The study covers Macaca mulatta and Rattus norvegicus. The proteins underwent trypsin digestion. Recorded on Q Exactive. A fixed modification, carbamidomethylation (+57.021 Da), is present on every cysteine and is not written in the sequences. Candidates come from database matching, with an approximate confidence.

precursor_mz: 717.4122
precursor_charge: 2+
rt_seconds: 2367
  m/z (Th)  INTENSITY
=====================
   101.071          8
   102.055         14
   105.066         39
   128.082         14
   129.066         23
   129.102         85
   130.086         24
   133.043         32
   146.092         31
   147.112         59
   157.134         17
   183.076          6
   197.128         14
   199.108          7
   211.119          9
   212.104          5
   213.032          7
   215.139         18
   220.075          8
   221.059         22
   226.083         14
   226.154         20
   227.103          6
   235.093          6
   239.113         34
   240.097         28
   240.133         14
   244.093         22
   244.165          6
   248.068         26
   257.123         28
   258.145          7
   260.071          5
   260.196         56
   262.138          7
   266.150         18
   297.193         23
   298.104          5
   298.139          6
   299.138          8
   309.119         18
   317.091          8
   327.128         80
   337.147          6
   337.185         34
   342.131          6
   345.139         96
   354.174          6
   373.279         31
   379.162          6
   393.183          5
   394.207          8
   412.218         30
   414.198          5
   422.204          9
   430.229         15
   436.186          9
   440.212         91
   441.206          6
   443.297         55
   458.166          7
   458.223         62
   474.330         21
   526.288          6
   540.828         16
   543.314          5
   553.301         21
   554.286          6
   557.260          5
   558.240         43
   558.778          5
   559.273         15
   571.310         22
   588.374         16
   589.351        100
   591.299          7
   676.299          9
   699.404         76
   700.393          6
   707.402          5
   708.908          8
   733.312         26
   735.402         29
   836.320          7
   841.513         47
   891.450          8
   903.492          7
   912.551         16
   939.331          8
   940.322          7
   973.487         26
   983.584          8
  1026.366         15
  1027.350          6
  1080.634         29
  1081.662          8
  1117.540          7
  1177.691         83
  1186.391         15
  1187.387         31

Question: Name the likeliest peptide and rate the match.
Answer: QQPPAAPTTVPAKK
Conf.: secure, 99%

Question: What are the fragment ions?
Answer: {"a1": 101.071, "y1-H2O": 129.102, "y1-NH3": 130.086, "y1": 147.112, "b2-H2O": 239.113, "b2-NH3": 240.097, "int PAA": 240.133, "b2": 257.123, "int PPA": 266.150, "int PAK": 297.193, "b3-NH3": 337.147, "int PPAA": 337.185, "b3": 354.174, "int QPPA": 394.207, "y4": 443.297, "y11^2": 540.828, "y12^2": 589.351, "y8": 841.513, "y9": 912.551, "y10": 983.584, "y11": 1080.634, "y12": 1177.691}

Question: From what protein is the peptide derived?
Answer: BM88 antigen (EGK_05829, A0A8J8Y4J7, Macaca mulatta), residues 49 to 62.

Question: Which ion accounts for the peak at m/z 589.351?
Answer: At m/z 589.351: y12^2, corresponding to the last 12 residues (PPAAPTTVPAKK), charge 2+.

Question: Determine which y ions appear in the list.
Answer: y1, y4, y8, y9, y10, y11 and y12.